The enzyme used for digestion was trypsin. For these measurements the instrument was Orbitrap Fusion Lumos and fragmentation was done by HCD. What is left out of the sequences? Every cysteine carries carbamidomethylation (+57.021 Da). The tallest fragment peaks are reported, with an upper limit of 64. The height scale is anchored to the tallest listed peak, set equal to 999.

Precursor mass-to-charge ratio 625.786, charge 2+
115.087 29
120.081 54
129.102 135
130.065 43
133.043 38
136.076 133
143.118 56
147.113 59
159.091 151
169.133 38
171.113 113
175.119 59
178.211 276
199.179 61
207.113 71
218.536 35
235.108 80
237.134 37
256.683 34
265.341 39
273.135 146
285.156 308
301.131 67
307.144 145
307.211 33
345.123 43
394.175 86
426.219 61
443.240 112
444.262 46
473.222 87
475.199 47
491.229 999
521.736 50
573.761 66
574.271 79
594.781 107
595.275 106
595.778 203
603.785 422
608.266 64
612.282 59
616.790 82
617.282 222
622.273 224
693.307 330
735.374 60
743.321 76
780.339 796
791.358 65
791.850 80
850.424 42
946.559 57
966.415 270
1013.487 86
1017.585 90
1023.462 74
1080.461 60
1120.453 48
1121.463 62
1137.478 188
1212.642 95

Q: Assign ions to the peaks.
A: {"y1 +K": 147.11, "y2 +C": 307.14, "y3 +S": 394.18, "y4 +P": 491.23, "y5 +M": 622.27, "y6 +A": 693.31, "y7 +S": 780.34, "y8 +W": 966.42, "y9 +N": 1080.46, "y10 +G": 1137.48, "b2 +LG": 171.11, "b3 +N": 285.16, "y1-H2O": 129.10, "y4-H2O": 473.22, "y8-NH3++": 475.20, "y10-NH3": 1120.45, "b6-NH3": 612.28, "b7-NH3": 743.32, "a2": 143.12, "internal NW-CO": 273.14, "internal NW": 301.13, "internal PSC": 345.12, "imm C(cam)": 133.04, "imm W": 159.09, "y10-NH3 isotope": 1121.46}

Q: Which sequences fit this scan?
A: LGNWSAMPSCK (prob. 99%)

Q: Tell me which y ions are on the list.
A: y1, y2, y3, y4, y5, y6, y7, y8, y9 and y10.

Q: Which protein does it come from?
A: Beta-2-glycoprotein 1 (APOH, F6UM69), residues 277 to 287 (other genes whose proteins hold it: 1).

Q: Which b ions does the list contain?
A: b2 and b3.